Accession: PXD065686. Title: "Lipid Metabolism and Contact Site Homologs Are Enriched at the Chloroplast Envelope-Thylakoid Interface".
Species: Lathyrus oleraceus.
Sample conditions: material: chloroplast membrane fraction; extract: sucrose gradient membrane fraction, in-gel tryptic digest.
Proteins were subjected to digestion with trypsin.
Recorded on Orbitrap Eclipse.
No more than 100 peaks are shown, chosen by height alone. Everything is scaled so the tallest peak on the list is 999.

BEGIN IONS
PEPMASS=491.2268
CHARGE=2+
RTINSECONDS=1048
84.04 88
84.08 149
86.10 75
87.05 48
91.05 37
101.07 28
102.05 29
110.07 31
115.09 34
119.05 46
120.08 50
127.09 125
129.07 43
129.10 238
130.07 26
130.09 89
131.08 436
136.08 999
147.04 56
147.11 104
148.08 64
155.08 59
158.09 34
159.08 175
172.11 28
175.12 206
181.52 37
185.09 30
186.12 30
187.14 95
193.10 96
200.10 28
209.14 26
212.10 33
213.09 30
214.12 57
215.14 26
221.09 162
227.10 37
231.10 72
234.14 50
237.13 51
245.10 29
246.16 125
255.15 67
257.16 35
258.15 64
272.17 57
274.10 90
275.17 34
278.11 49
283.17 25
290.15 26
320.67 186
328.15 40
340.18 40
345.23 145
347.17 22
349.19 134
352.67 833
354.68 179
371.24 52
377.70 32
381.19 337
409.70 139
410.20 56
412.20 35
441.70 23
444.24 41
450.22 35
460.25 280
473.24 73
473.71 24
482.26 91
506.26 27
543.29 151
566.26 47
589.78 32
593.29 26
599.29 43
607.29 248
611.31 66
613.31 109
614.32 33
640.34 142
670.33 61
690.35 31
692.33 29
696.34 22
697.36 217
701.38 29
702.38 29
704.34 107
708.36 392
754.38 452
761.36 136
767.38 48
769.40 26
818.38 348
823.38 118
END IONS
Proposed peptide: YGGPM[+15.9949]DVAR [0.99]
Molecular formula: C41H64N12O14S
Error: +0.5 ppm
Cleavages seen: 8 of 8
Residues the ladder does not order: none
Fragment ions: 136.08 is imm(Y), 352.67 is y6++, 754.38 is y8-CH4SO, 818.38 is y8, 381.19 is y7++, 460.25 is y4, 607.29 is y5, 697.36 is y7-CH4SO, 175.12 is y1, 320.67 is y6-CH4SO++, 221.09 is b2, 543.29 is y5-CH4SO, 345.23 is y3, 640.34 is y6-CH4SO, 409.70 is y8++, 761.36 is y7, 349.19 is y7-CH4SO++, 127.09 is int. GP-CO, 246.16 is y2, 704.34 is y6, 193.10 is a2, 155.08 is int. GP, 410.20 is y8++ M+1, 278.11 is b3, 158.09 is y1-NH3, 212.10 is int. GGP, 377.70 is y8-CH4SO++, 245.10 is int. PM[+15.9949]